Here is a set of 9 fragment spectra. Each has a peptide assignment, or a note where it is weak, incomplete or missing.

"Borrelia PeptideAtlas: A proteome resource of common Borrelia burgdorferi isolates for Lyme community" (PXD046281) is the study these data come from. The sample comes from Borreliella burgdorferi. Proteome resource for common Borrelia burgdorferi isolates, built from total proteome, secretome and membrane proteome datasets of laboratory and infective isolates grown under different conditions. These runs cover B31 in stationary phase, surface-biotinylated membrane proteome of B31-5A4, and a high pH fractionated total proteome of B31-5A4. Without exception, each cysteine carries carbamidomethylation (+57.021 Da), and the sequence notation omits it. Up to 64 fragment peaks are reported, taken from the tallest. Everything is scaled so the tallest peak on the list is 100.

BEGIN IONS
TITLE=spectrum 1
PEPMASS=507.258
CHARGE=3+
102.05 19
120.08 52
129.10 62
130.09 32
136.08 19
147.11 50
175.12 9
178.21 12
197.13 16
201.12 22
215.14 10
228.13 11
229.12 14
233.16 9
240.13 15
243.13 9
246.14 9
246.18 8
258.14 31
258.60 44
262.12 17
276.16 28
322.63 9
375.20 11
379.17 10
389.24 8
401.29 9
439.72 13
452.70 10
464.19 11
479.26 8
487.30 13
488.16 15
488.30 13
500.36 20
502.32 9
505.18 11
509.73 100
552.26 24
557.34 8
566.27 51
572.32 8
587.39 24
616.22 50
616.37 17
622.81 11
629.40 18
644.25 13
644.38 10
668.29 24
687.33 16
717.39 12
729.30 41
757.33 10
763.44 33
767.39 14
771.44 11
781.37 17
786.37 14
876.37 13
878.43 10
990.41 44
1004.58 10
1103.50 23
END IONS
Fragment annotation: nothing assigned
Rank 1: not identified

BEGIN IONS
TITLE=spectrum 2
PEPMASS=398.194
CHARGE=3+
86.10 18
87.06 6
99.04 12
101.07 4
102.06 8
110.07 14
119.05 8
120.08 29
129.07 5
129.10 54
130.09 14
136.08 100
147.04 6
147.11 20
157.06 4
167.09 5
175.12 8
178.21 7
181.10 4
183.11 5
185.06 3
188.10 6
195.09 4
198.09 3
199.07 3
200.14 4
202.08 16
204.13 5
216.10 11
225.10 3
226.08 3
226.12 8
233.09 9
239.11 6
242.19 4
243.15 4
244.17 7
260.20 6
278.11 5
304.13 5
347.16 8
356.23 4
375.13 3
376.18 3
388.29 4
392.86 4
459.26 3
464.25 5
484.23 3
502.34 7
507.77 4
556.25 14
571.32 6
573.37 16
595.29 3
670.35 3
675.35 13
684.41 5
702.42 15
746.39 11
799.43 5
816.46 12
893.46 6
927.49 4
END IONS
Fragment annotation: nothing assigned
Rank 1: no confident match

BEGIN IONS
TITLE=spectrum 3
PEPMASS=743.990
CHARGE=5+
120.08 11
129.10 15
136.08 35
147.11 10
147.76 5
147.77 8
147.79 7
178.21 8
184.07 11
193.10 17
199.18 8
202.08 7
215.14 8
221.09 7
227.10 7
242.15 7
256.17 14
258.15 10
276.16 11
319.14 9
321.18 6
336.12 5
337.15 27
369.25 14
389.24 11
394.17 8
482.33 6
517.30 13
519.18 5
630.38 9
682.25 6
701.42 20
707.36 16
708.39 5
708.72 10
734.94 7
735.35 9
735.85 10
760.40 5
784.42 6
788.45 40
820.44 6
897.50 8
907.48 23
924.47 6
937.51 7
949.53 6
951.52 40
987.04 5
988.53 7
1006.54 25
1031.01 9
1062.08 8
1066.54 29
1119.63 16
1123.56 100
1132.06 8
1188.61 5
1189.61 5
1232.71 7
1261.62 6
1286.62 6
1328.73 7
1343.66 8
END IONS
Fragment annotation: nothing assigned
Rank 1: no reliable match

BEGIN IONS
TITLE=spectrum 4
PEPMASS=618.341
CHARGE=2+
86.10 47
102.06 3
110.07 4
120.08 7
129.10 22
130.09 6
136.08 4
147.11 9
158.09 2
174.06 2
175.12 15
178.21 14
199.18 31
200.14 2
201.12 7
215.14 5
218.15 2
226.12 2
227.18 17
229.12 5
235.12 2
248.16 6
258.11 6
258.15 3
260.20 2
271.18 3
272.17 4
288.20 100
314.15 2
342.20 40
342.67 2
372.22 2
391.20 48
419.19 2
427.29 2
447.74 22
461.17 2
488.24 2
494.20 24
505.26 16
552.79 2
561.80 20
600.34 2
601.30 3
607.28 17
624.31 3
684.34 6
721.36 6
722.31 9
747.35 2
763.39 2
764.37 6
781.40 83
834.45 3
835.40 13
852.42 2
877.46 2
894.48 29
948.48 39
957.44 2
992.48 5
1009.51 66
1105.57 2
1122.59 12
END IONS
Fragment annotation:
86.10 L/I immonium
158.09 y1-17
175.12 y1
199.18 a2
201.12 int(IS)
227.18 b2
229.12 int(LD)
271.18 y2-17
288.20 y2
342.20 b3
447.74 y7^2+
505.26 y8^2+
552.79 y9-18^2+
561.80 y9^2+
877.46 y7-17
894.48 y7
948.48 b8
992.48 y8-17
1009.51 y8
1105.57 y9-17
1122.59 y9
Rank 1: LLDKPT(+79.97)ISIR (tentative, 60%); alternatively LLDKPTIS(+79.97)IR (tentative, 40%)

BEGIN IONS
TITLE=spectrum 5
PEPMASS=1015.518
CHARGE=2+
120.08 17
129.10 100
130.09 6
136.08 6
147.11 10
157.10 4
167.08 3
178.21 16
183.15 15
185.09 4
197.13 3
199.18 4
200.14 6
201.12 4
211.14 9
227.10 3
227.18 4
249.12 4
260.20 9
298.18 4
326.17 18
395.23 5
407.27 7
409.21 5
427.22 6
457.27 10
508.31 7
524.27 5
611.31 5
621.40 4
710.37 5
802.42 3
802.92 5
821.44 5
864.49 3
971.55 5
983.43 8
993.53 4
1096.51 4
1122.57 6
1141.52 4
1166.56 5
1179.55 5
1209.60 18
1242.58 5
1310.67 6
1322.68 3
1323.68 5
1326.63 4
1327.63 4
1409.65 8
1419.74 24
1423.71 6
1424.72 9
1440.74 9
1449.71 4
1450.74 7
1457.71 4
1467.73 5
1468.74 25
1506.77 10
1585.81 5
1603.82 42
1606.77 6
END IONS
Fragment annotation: nothing assigned
Rank 1: no reliable match

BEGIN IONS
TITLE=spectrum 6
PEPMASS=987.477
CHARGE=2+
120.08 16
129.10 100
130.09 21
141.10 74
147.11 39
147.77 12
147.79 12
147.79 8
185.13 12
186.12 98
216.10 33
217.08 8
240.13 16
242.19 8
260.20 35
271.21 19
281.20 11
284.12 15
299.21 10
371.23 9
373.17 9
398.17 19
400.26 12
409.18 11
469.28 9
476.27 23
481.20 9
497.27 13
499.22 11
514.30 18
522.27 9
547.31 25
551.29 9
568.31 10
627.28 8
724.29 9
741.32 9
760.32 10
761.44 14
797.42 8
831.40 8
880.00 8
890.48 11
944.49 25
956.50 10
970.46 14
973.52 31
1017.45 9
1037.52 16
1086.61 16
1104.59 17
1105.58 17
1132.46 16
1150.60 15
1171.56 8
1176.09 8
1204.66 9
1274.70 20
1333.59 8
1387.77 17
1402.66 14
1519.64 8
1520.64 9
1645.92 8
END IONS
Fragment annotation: nothing assigned
Rank 1: no confident match

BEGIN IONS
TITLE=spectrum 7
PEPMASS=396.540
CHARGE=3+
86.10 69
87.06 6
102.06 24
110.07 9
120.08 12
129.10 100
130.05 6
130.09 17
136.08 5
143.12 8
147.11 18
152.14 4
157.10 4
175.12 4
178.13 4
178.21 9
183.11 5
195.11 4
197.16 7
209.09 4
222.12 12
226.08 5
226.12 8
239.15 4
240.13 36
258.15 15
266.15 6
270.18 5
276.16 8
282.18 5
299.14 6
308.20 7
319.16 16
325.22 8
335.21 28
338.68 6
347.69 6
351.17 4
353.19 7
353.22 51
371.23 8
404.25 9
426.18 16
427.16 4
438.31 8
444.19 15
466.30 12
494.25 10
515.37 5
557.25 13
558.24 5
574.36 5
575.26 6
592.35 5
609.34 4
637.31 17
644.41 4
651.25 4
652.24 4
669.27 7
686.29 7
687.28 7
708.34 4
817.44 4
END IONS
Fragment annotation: nothing assigned
Rank 1: unidentified

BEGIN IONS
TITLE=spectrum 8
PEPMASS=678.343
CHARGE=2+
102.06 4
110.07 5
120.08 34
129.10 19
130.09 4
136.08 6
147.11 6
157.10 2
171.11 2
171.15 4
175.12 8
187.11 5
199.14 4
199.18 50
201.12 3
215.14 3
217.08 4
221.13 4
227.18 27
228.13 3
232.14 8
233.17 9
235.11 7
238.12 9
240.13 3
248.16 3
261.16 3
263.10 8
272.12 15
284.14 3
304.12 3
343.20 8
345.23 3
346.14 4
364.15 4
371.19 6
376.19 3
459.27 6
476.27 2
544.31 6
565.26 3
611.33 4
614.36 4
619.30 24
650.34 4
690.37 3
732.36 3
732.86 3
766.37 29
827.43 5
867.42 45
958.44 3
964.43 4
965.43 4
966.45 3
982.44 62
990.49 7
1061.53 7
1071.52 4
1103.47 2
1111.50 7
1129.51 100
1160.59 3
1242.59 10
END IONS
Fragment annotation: nothing assigned
Rank 1: no peptide assigned

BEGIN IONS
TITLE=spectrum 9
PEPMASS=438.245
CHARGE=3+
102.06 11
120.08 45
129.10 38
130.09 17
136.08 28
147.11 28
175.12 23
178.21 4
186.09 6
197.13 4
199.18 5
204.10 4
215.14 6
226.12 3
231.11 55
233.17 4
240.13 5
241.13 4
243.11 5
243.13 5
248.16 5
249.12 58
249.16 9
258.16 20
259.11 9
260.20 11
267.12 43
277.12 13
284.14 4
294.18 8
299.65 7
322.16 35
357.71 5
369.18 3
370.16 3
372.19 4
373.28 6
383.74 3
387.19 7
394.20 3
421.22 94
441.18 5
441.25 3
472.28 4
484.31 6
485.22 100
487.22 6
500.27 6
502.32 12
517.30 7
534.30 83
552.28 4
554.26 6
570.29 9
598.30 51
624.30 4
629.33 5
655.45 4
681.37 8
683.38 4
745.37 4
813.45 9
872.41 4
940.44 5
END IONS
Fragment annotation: nothing assigned
Rank 1: no confident match